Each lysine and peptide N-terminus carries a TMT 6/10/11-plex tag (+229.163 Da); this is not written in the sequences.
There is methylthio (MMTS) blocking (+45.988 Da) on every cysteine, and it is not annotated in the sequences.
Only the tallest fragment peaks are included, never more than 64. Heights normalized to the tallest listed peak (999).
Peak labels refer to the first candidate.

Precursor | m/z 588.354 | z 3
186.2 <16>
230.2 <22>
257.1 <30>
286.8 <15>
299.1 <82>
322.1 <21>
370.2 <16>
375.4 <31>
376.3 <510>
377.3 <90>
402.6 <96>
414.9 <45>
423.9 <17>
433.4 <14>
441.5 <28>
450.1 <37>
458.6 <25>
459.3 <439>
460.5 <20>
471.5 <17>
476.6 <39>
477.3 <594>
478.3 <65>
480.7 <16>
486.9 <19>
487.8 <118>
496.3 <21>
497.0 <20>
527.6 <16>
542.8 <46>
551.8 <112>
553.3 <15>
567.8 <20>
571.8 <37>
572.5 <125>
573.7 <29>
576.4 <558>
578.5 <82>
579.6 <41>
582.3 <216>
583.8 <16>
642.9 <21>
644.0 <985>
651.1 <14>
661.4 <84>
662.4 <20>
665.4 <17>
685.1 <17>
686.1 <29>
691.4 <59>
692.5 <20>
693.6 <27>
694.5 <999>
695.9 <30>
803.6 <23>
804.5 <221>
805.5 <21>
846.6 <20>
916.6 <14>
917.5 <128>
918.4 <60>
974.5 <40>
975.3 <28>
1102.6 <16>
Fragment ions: 376.3: y(1), 477.3: y(2), 661.4: y(4), 846.6: y(6), 691.4: b(4), 804.5: b(5), 402.6: b(5)^2, 917.5: b(6), 459.3: b(6)^2, 974.5: b(7), 487.8: b(7)^2, 1102.6: b(8), 551.8: b(8)^2, 644.0: b(10)^2, 694.5: b(11)^2, 572.5: y(3)-H2O, 414.9: y(6)-H2O^2, 542.8: b(8)-H2O^2, 578.5: b(9)-H2O^2, 582.3: parent-H2O^3, 377.3: y(1) M+1, 478.3: y(2) M+1, 573.7: y(3)-H2O M+1, 662.4: y(4) M+1, 692.5: b(4) M+1, 805.5: b(5) M+1, 918.4: b(6) M+1
Possible peptides:
#1 AFENLLGQALTK: 0.99
Formula: C75[13C]8H137N17[15N]2O22; Calculated mass: 1762.0395 Da; Matched intensity: 79%; Backbone bonds with an ion: 7 of 11; Residues the ladder does not order: A1-N4, A9-L10

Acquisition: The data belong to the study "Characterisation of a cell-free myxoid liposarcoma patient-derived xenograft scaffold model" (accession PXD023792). Source species: Homo sapiens. The study builds a cell-free 3D model of myxoid liposarcoma by decellularising patient-derived xenograft tumours grown in nude mice. Mass spectrometry characterised the protein composition of the scaffolds (four replicates), which were then repopulated with sarcoma cells with or without FUS::DDIT3 expression and studied by RNA sequencing. Recorded for this sample: material: decellularised tumour scaffold; clinical group: myxoid liposarcoma. Digested with trypsin. The spectra come from Orbitrap Fusion, and fragmentation was by CID. Low-resolution MS/MS; allow 0.5 m/z on fragment masses.